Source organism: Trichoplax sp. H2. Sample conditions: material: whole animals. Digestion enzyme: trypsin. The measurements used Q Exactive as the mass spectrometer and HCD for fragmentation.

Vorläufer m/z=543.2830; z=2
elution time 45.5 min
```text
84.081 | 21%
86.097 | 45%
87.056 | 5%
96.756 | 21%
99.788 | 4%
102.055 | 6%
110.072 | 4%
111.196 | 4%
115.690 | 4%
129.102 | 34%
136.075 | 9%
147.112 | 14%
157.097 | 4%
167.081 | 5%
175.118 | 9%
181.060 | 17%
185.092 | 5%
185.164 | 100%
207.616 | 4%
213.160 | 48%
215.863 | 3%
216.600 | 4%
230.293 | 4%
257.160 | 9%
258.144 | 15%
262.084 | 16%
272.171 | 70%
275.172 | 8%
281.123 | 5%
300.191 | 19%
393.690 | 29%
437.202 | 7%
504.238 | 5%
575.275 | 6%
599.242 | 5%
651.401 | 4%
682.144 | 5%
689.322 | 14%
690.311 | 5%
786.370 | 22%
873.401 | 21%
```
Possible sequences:
#1 VLSPNANDQK (confident)
Calculated monoisotopic mass: 1084.5513 Da; Explained intensity: 68%; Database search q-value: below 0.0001; Observed mass: 1084.551 Da; Order not fixed by the main ion series: V1-L2, N7-D8
Fragment ions: y1 147.11; y2 275.17; y4 504.24; y5 575.28; y6 689.32; y7 786.37; y7++ 393.69; y8 873.40; y8++ 437.20; b2 213.16; b3 300.19; y1-H2O 129.10; y2-H2O 257.16; y2-NH3 258.14; a2 185.16; int. SP-CO 157.10; int. SP-H2O 167.08; int. SP 185.09; imm K-NH3 84.08; imm L/I 86.10; imm N 87.06